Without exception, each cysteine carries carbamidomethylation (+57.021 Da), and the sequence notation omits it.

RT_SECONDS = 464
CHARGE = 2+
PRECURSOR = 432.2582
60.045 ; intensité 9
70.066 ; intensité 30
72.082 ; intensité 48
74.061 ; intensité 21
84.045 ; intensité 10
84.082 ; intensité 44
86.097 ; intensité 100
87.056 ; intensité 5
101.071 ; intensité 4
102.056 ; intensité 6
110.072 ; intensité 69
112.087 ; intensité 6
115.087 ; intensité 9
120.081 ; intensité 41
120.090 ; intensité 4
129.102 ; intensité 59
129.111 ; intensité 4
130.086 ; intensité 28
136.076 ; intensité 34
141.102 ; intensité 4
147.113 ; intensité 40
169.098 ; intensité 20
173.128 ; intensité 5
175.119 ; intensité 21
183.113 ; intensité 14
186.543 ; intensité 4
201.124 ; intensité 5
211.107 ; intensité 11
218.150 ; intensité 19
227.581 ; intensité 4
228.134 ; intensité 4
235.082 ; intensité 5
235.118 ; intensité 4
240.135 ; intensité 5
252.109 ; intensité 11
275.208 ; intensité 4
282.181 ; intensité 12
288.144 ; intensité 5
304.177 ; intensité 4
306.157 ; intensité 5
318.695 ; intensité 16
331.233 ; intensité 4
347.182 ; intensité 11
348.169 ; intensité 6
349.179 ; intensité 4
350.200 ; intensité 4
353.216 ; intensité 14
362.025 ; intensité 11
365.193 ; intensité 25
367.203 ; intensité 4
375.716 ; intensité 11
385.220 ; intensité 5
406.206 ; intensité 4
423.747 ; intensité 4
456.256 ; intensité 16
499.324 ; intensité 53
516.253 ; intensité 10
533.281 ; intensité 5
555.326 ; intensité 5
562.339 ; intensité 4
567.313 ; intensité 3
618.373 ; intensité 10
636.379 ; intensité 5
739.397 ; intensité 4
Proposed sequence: LNHPAIAK - very strong
Modifications: none; Calculated monoisotopic mass: 862.5025 Da; Error: -0.7 ppm; Intensity explained: 66%; Bonds covered: 6 of 7; From protein: Serine/threonine protein kinase (MXAN_7371, Q1CVU5); Measured neutral mass: 862.502 Da; Order not fixed by the main ion series: P4-A5
Marked peaks: 70.066: imm. P; 84.082: imm. K-NH3; 86.097: imm. L/I; 87.056: imm. N; 110.072: imm. H; 129.102: y1-H2O; 130.086: y1-NH3; 141.102: int. PA-CO; 147.113: y1; 169.098: int. PA; 201.124: y2-NH3; 211.107: b2-NH3; 218.150: y2; 228.134: b2; 235.118: int. HP; 252.109: int. NH; 282.181: int. PAI; 306.157: int. HPA; 318.695: y6++; 331.233: y3; 347.182: b3-H2O; 348.169: b3-NH3; 350.200: b7-H2O++; 353.216: int. PAIA; 365.193: b3; 367.203: y7-NH3++; 375.716: y7++; 423.747: precursor-NH3++; 499.324: y5; 516.253: b5-NH3; 533.281: b5; 636.379: y6

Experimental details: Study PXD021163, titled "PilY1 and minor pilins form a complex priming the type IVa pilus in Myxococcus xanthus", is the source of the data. The sample was sourced from Myxococcus xanthus DK 1622. Sample conditions: strain: DK1622 derivative. The digesting enzyme was trypsin. Tandem mass spectra were obtained on Q Exactive.